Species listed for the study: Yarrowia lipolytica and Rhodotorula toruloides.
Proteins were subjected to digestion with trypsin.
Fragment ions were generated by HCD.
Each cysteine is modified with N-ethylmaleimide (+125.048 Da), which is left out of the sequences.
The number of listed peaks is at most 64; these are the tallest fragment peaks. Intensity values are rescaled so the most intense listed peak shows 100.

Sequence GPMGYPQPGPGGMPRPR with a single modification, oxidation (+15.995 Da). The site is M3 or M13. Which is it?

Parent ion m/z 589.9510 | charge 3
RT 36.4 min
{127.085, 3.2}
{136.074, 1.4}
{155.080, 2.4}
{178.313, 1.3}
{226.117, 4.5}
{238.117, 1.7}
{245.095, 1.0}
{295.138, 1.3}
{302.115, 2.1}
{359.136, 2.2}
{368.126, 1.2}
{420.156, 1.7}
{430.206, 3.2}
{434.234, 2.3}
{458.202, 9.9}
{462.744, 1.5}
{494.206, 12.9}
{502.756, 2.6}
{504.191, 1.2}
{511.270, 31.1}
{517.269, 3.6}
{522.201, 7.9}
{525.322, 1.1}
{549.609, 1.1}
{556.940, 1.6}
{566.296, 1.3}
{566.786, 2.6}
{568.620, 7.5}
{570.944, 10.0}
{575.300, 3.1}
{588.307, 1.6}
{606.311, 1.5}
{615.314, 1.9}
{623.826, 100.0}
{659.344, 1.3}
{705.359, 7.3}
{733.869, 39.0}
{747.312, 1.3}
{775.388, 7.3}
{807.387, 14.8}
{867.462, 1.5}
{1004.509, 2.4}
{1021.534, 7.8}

What is seen for y10(2+) at 511.270, y12(2+) at 623.826 and y14(2+) at 733.869 fits M3 and does not fit M13. Position of the modification: M3. Written out: GPM[Oxidation]GYPQPGPGGMPRPR.

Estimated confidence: 0.99
Fragment matches: y4 525.322; y8 867.462; y8(2+) 434.234; y9(2+) 462.744; y10 1021.534; y10(2+) 511.270; y11(2+) 575.300; y12(2+) 623.826; y13(2+) 705.359; y14(2+) 733.869; y15(2+) 807.387; y16(3+) 570.944; b2 155.080; b3 302.115; b4 359.136; b5 522.201; b7 747.312; y10-NH3 1004.509; y10-NH3(2+) 502.756; y11-NH3(2+) 566.786; y12-NH3(2+) 615.314; y15-CH4SO(2+) 775.388; b3-CH4SO 238.117; b4-CH4SO 295.138; b5-CH4SO 458.202; b5-H2O 504.191; a2 127.085; a5 494.206; prec-CH4SO(3+) 568.620; int PQ 226.117; int PM[Oxidation] 245.095; int M[Oxidation]GY 368.126; Imm-Y 136.074